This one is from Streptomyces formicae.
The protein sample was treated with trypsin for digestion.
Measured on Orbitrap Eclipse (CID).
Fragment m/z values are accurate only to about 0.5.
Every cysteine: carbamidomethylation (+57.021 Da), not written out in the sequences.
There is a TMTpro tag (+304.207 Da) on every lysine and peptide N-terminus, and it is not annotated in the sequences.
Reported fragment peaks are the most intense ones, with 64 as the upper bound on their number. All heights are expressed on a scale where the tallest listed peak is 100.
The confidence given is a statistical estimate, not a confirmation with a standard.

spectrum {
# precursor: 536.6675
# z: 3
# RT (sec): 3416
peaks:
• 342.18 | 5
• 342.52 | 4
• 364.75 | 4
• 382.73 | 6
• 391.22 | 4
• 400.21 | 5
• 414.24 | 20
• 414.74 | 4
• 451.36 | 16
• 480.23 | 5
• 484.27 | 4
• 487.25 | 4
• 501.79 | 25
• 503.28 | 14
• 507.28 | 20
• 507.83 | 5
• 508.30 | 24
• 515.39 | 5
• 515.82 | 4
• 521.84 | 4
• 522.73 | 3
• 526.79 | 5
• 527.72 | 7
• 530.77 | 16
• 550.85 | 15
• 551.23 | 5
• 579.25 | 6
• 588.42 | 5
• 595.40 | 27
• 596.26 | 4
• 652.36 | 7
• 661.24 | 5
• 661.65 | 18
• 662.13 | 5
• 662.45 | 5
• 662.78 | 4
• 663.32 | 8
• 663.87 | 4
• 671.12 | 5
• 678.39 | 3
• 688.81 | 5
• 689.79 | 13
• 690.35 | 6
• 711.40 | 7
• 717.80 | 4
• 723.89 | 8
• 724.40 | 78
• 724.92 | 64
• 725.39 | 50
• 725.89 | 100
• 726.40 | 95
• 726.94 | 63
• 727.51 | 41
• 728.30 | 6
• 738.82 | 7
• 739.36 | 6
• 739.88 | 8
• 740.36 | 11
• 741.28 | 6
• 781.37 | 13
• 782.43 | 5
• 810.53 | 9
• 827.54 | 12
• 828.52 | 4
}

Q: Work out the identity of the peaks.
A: y1+ (451.36), y2+ (508.30), y3+ (595.40), y4+ (781.37), y4++ (391.22), b4++ (364.75), b5+ (827.54), b5++ (414.24), b6++ (507.28), b7++ (550.85), b5-NH3+ (810.53), parent-H2O+++ (530.77), y3+ isotope (596.26), y4+ isotope (782.43), b5+ isotope (828.52)

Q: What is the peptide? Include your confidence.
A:
- RAPVVWSGK (prob. 99%)